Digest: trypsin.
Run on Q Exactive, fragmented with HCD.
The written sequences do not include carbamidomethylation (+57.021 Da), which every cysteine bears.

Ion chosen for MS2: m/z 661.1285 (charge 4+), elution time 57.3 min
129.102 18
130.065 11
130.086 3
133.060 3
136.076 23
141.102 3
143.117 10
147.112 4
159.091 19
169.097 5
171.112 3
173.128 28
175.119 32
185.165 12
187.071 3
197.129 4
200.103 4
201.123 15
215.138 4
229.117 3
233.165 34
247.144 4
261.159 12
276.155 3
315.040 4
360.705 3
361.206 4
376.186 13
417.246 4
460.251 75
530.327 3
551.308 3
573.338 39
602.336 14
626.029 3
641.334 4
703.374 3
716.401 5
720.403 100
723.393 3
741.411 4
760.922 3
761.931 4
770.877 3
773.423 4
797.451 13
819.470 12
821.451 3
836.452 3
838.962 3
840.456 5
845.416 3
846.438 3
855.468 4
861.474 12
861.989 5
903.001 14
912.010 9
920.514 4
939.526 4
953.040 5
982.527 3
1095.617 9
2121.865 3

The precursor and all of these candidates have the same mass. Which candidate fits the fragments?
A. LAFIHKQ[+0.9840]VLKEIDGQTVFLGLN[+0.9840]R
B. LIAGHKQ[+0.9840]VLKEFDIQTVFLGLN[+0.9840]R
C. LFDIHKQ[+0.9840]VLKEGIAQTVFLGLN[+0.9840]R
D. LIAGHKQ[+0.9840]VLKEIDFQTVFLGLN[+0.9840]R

Best fit: C

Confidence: probable
Fragment ions: y6 720.403, y4 460.251, y5 573.338, a2 233.165, y1 175.119, TV-CO internal 173.128, TV internal 201.123, b16-H2O^2 903.001, b3 376.186, b14^2 797.451, b15^2 861.474, b2 261.159, y7 819.470, GI-CO internal 143.117, b9 1095.617, b16^2 912.010, AQ internal 200.103, VF internal 247.144, VFLG internal 417.246, b13^2 761.931, y8 920.514, y6^2 360.705, DI internal 229.117, GI internal 171.112, y6-NH3 703.374, b8 982.527, y10-H2O^2 551.308, EG internal 187.071